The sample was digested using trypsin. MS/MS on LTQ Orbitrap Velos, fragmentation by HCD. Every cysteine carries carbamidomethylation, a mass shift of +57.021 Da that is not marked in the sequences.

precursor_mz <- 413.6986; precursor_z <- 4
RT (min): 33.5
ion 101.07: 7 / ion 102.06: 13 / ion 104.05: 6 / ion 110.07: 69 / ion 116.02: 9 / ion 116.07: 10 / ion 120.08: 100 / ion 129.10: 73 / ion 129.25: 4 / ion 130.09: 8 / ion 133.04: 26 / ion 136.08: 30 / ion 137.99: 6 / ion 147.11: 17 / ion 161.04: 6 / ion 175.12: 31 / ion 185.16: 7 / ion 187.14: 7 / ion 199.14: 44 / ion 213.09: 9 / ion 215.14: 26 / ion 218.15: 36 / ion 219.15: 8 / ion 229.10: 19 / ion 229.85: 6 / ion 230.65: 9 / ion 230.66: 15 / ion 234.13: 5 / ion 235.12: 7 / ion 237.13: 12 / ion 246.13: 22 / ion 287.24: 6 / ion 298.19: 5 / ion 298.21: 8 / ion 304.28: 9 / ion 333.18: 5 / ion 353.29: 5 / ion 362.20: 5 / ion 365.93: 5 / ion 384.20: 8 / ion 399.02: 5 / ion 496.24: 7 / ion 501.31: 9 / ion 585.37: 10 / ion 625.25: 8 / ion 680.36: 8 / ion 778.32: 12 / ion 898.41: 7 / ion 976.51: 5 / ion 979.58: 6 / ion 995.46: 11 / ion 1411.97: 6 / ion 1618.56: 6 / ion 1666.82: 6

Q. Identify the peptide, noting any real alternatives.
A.
  CLFVHPNCKYDAK (prob. 0.99)

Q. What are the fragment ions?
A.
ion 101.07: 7 unknown / ion 102.06: 13 unknown / ion 104.05: 6 unknown / ion 110.07: 69 imm(H) / ion 116.02: 9 unknown / ion 116.07: 10 unknown / ion 120.08: 100 imm(F) / ion 129.10: 73 y1-H2O / ion 129.25: 4 unknown / ion 130.09: 8 y1-NH3 / ion 133.04: 26 a1 / ion 136.08: 30 imm(Y) / ion 137.99: 6 unknown / ion 147.11: 17 y1 / ion 161.04: 6 unknown / ion 175.12: 31 unknown / ion 185.16: 7 unknown / ion 187.14: 7 unknown / ion 199.14: 44 unknown / ion 213.09: 9 unknown / ion 215.14: 26 unknown / ion 218.15: 36 y2 / ion 219.15: 8 unknown / ion 229.10: 19 unknown / ion 229.85: 6 unknown / ion 230.65: 9 unknown / ion 230.66: 15 unknown / ion 234.13: 5 unknown / ion 235.12: 7 int(HP) / ion 237.13: 12 int(VH) / ion 246.13: 22 a2 / ion 287.24: 6 unknown / ion 298.19: 5 unknown / ion 298.21: 8 unknown / ion 304.28: 9 unknown / ion 333.18: 5 unknown / ion 353.29: 5 unknown / ion 362.20: 5 unknown / ion 365.93: 5 unknown / ion 384.20: 8 int(FVH) / ion 399.02: 5 unknown / ion 496.24: 7 y4 / ion 501.31: 9 unknown / ion 585.37: 10 unknown / ion 625.25: 8 unknown / ion 680.36: 8 unknown / ion 778.32: 12 int(PNCKYD) / ion 898.41: 7 y7 / ion 976.51: 5 unknown / ion 979.58: 6 unknown / ion 995.46: 11 y8 / ion 1411.97: 6 unknown / ion 1618.56: 6 unknown / ion 1666.82: 6 unknown